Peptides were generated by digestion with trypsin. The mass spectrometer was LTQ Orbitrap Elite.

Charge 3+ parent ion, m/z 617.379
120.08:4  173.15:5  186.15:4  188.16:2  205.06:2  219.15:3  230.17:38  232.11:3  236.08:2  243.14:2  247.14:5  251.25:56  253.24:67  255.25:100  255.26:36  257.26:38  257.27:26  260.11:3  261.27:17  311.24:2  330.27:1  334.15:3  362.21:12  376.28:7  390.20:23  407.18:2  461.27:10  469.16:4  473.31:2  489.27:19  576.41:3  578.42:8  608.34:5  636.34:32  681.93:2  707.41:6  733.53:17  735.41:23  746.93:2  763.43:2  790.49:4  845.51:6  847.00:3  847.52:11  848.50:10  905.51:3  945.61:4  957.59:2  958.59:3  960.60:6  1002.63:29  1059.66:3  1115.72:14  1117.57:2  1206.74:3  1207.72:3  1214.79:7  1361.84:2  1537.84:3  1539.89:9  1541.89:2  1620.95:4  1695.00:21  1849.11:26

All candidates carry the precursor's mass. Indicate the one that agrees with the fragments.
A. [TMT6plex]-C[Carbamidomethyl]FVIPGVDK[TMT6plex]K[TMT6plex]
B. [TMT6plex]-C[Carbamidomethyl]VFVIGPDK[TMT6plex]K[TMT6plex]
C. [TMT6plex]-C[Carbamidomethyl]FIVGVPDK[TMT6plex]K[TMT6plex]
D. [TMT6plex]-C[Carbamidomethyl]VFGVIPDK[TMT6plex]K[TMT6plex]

[TMT6plex]-C[Carbamidomethyl]VFVIGPDK[TMT6plex]K[TMT6plex] (B). b and y ions matched in the spectrum: 6 for A, 13 for B, 7 for C and 11 for D.

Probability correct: 99%
Annotation: {"376.28": "y1", "733.53": "y2", "945.61": "y4", "473.31": "y4^2+", "1002.63": "y5", "1115.72": "y6", "1214.79": "y7", "1361.84": "y8", "390.20": "b1", "489.27": "b2", "636.34": "b3", "735.41": "b4", "905.51": "b6", "362.21": "a1", "461.27": "a2", "608.34": "a3", "707.41": "a4", "120.08": "immonium F", "230.17": "tag ion"}